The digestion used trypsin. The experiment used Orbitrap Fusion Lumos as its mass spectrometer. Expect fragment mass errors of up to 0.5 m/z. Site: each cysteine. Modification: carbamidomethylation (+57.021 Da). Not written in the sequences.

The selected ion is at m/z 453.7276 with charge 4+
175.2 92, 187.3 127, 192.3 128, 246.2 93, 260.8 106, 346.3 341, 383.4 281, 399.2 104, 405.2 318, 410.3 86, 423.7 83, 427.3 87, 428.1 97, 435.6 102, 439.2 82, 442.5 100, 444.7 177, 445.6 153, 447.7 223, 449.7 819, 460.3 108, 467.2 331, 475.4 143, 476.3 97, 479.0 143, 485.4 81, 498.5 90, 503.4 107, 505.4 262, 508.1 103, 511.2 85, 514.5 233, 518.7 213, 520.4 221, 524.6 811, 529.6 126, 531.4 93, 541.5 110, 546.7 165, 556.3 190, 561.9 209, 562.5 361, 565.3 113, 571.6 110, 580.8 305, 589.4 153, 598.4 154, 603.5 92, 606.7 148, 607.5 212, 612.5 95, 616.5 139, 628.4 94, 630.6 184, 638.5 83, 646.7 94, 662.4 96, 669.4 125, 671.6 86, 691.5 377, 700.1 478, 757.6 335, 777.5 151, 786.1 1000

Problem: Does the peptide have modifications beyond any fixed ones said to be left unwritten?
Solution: Nope.

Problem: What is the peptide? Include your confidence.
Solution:
1) KLGDGESRTNFSHHAR	almost certain, 99%

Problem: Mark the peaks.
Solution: 175.2 [y1]; 246.2 [y2]; 383.4 [y3]; 520.4 [y4]; 607.5 [y5]; 485.4 [y8^2]; 405.2 [y10^3]; 671.6 [y11^2]; 700.1 [y12^2]; 467.2 [y12^3]; 757.6 [y13^2]; 786.1 [y14^2]; 524.6 [y14^3]; 603.5 [b11^2]; 669.4 [b7-18]; 449.7 [parent-18^4]

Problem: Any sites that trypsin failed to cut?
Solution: Uncut after K1 and R8; total 2.

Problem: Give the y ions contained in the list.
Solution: y1, y2, y3, y4, y5, y8, y10, y11, y12, y13 and y14.

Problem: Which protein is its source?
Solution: Lamin isoform X1 (LMNA, A0ABM5F3T8), residues 496 to 511.

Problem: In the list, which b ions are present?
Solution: b11.